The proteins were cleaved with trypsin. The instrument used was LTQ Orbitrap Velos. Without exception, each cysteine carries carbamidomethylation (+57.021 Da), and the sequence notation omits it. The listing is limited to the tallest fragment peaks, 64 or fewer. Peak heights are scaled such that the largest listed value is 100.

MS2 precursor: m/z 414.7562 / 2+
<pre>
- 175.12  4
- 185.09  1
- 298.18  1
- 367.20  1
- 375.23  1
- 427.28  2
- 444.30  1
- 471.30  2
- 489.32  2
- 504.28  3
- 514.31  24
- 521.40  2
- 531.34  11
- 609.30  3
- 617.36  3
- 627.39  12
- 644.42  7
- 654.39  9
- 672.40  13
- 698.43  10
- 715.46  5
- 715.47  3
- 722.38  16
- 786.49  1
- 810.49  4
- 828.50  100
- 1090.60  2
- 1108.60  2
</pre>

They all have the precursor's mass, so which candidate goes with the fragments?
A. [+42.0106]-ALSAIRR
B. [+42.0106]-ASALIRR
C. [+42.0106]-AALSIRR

It's C: [+42.0106]-AALSIRR. Count of matched b and y ions: 4 for A, 4 for B and 8 for C.

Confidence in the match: 99%
Marked peaks: 175.12 [y1]; 185.09 [b2]; 298.18 [b3]; 367.20 [b4-H2O]; 427.28 [y3-NH3]; 444.30 [y3]; 514.31 [y4-NH3]; 531.34 [y4]; 627.39 [y5-NH3]; 644.42 [y5]; 654.39 [b6]; 698.43 [y6-NH3]; 715.46 [y6]; 828.50 [precursor]